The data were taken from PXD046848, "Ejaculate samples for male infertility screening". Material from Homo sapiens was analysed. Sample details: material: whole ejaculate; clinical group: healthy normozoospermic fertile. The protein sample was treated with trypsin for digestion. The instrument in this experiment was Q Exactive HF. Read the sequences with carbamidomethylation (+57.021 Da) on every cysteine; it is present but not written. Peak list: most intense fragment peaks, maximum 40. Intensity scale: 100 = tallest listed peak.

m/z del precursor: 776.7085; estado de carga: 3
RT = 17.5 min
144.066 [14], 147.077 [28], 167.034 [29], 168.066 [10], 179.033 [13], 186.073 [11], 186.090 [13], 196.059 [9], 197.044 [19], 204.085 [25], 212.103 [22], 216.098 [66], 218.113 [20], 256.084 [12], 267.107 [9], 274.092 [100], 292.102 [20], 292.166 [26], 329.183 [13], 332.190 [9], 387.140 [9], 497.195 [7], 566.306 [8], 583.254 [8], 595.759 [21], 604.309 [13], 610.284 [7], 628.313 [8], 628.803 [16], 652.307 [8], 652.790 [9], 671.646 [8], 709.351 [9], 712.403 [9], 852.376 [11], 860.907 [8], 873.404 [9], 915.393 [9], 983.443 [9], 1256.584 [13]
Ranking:
  YKQESSESHNIVITEHEVAQ (0.90)
Modifications: none; Elemental formula: C99H154N28O37; Calculated mass: 2327.1030 Da; Mass error: +0.3 ppm; Intensity explained: 17%; Backbone bonds with an ion: 6 of 19; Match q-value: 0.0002; From protein: Semenogelin-2 (SEMG2, Q02383); Residues: 546-565; Organism: Homo sapiens; Peptide ends: one end was not made by the enzyme; Order not fixed by the main ion series: Y1-K2, Q3-E7, S8-N10, V12-V18
Ions assigned:
147.077 → y1
218.113 → y2
292.166 → b2
595.759 → b10 2+
652.307 → b11 2+
852.376 → b7